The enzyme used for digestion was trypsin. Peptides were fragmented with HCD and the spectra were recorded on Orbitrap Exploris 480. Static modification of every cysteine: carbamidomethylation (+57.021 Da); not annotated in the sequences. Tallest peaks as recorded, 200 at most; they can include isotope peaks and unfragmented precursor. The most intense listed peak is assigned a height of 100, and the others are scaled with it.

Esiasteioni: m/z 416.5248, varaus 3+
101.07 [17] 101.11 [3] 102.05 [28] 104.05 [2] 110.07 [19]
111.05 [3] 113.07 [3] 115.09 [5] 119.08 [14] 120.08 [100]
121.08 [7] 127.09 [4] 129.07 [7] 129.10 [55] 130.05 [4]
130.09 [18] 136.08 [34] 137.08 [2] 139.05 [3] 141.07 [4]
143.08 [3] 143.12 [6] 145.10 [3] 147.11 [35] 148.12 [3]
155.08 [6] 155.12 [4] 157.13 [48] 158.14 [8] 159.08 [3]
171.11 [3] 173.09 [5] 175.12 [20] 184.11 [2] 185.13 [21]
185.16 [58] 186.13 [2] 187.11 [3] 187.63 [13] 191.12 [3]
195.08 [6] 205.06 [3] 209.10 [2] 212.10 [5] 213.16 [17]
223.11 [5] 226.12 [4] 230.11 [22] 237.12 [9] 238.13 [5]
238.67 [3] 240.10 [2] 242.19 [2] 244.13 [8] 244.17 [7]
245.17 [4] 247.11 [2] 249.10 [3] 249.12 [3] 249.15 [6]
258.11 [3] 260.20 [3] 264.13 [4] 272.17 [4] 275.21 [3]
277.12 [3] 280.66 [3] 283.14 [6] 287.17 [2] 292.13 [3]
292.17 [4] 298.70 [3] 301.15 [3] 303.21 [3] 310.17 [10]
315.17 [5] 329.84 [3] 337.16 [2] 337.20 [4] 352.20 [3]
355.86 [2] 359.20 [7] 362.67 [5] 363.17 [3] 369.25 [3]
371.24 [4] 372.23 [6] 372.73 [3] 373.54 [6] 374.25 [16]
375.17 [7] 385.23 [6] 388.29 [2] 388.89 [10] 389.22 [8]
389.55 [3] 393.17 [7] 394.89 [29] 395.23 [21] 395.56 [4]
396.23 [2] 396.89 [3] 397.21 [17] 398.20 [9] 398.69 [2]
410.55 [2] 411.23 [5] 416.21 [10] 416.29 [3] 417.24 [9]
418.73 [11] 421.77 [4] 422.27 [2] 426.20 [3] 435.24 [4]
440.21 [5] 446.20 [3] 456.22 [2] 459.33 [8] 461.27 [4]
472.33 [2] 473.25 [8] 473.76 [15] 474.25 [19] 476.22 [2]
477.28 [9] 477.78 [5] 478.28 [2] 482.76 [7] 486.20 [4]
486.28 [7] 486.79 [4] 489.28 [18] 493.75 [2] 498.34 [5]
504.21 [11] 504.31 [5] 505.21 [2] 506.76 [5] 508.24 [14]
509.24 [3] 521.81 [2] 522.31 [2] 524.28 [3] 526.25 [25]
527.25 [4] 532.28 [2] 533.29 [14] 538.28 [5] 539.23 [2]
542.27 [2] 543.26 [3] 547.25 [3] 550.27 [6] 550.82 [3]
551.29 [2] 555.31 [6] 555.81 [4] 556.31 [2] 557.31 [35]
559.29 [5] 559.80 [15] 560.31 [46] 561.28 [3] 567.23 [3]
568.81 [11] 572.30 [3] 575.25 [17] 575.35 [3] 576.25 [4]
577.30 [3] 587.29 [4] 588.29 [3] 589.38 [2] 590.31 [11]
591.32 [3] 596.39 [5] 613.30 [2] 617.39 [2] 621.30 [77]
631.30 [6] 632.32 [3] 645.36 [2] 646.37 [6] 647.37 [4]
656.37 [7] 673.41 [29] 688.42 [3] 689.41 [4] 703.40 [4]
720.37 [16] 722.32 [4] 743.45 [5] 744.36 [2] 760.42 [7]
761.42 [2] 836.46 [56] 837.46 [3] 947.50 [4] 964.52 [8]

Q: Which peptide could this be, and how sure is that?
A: KDMEAFESYK
How sure: 99%

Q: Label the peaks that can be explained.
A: a1 = 101.11, immonium E = 102.05, immonium M = 104.05, immonium F = 120.08, immonium F iso1 = 121.08, y1-H2O = 129.10, y1-NH3 = 130.09, immonium Y = 136.08, immonium Y iso1 = 137.08, y1 = 147.11, y1 iso1 = 148.12, b2-H2O = 226.12, b2 = 244.13, y2-H2O = 292.17, y2 = 310.17, y5++ = 337.16, b3 = 375.17, y3 = 397.21, a4 = 476.22, b4-H2O = 486.20, b4 = 504.21, b4 iso1 = 505.21, y4-H2O = 508.24, y4-H2O iso1 = 509.24, y4 = 526.25, y4 iso1 = 527.25, a5 = 547.25, b5 = 575.25, b5 iso1 = 576.25, b6 = 722.32, y6 = 744.36
Apparently also in the isolation window: M[Oxidation]GAEVFHALKK, 3+, precursor 416.22. Ions: b2 = 205.06, y2 = 275.21, y3 = 388.29, y4 = 459.33, y5 = 596.39, y6 = 743.45